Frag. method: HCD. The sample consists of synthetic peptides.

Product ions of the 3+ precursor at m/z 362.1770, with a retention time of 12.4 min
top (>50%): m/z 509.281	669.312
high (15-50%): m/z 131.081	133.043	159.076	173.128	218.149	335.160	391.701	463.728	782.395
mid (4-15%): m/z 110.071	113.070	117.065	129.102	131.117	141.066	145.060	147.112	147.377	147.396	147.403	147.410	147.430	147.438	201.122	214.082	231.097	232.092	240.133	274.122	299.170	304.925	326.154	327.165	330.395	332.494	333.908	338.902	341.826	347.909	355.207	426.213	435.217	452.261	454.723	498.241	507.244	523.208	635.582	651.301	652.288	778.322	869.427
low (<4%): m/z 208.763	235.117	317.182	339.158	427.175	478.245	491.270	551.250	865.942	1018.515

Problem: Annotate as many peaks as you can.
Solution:
110.071  Imm-H
117.065  internal SG-CO
129.102  y1-H2O
131.081  a2
133.043  Imm-C(cam)
141.066  b2-H2O
145.060  internal SG
147.112  y1
159.076  b2
201.122  y2-NH3
214.082  internal SGS-H2O
218.149  y2
232.092  internal SGS
235.117  internal PH
274.122  internal LC[Carbamidomethyl]
335.160  y6++
355.207  y3
391.701  y7++
426.213  y8-H2O++
435.217  y8++
452.261  y4
454.723  y9-H2O++
463.728  y9++
498.241  y10-H2O++
507.244  y10++
509.281  y5
652.288  y6-NH3
669.312  y6
782.395  y7
869.427  y8

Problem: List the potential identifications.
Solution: ASGSLC[Carbamidomethyl]GPHAK
Estimated probability: 0.99

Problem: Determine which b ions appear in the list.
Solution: b2.

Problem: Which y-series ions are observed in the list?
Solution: y1, y2, y3, y4, y5, y6, y7, y8, y9 and y10.

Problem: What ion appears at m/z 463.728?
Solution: Peak m/z 463.728 -> y9++: the last 9 residues (GSLCGPHAK), charge 2+.